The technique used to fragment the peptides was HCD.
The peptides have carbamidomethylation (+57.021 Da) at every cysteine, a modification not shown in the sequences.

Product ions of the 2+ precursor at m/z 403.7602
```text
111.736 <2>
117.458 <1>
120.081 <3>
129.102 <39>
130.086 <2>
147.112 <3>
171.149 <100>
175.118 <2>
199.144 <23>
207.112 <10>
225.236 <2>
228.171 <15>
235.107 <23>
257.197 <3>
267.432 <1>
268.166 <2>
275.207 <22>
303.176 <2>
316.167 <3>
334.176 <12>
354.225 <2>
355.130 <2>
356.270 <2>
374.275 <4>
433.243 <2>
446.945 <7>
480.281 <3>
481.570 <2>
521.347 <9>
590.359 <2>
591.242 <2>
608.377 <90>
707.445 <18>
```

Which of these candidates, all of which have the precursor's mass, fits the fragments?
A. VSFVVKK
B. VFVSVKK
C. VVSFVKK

C. Match counts for b and y ions: 7 for A, 6 for B and 9 for C.

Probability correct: 0.99
Fragment assignments:
Imm-F 120.081
y1-H2O 129.102
y1-NH3 130.086
y1 147.112
a2 171.149
b2 199.144
int. SF-CO 207.112
int. VK 228.171
int. SF 235.107
y2-H2O 257.197
b3-H2O 268.166
y2 275.207
int. VSF-H2O 316.167
int. VSF 334.176
y6++ 354.225
y3 374.275
b4 433.243
y4 521.347
y5-H2O 590.359
y5 608.377
y6 707.445